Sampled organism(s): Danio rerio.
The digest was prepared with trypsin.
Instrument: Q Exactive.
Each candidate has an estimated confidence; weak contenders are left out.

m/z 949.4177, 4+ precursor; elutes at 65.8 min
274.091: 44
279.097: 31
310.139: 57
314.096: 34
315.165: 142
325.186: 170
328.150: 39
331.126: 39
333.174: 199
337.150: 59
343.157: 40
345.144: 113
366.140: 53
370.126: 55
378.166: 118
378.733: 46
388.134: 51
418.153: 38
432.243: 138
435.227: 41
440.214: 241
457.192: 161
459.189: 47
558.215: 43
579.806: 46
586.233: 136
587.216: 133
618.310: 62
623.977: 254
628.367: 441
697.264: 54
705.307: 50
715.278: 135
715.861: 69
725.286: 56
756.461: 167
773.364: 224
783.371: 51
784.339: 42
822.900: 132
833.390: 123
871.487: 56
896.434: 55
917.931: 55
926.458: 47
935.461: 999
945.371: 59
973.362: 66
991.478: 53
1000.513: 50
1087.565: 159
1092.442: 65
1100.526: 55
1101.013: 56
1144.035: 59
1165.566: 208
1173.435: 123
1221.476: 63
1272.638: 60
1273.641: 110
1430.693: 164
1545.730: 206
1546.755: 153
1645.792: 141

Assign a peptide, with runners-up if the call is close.
VDYPTEEEEEEGTSSNEPQVDGTNASEDKPVVEGK
Confidence: high

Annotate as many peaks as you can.
279.097 (int(DY)), 310.139 (int(PTE-H2O)), 315.165 (y3-H2O), 325.186 (int(PQV)), 328.150 (int(PTE)), 331.126 (int(SNE)), 333.174 (y3), 370.126 (int(EEE-H2O)), 378.166 (b3), 378.733 (y7++), 388.134 (int(EEE)), 418.153 (int(SSNE)), 432.243 (y4), 440.214 (int(PQVD)), 457.192 (int(PTEE)), 579.806 (y11++), 586.233 (int(PTEEE)), 623.977 (y18+++), 628.367 (y6), 705.307 (b6), 715.278 (int(PTEEEE)), 715.861 (y14++), 756.461 (y7), 773.364 (y15++), 822.900 (y16++), 871.487 (y8), 926.458 (y18-H2O++), 935.461 (y18++), 945.371 (b8-H2O), 991.478 (y19-NH3++), 1000.513 (y9), 1087.565 (y10), 1092.442 (b9), 1100.526 (y21++), 1144.035 (y22++), 1221.476 (b10), 1272.638 (y12), 1430.693 (y14), 1545.730 (y15)

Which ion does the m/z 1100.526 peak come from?
Peak m/z 1100.526 -> y21++: the last 21 residues (SNEPQVDGTNASEDKPVVEGK), charge 2+.

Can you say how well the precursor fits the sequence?
Error -0.9 ppm vs. calculated m/z 949.4185.